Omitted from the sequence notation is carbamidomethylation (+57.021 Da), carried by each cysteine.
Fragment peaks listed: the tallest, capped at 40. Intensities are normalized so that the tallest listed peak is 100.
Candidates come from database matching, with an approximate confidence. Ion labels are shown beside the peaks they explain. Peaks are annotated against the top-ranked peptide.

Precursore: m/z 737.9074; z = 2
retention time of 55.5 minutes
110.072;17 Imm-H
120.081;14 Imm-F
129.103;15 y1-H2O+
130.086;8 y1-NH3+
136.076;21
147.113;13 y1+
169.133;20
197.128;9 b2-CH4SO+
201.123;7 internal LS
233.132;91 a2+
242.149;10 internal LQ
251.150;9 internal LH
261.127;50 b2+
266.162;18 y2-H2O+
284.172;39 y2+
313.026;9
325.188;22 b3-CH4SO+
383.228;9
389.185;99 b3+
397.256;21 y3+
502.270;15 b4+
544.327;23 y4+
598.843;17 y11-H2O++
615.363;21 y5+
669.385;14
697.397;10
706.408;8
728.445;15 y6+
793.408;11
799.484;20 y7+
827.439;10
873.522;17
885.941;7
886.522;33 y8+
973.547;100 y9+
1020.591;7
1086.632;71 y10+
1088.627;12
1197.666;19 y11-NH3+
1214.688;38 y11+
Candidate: M[+15.9949]LQLSSALAFLHK, very high
Modified residues: oxidation on M1 | Elemental formula: C67H111N17O18S | Theoretical neutral mass: 1473.8014 Da | Bond coverage: 11 of 12 | Organism: Homo sapiens | Observed mass: 1473.800 Da

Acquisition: Source organism: Homo sapiens. Fragment ions were generated by HCD.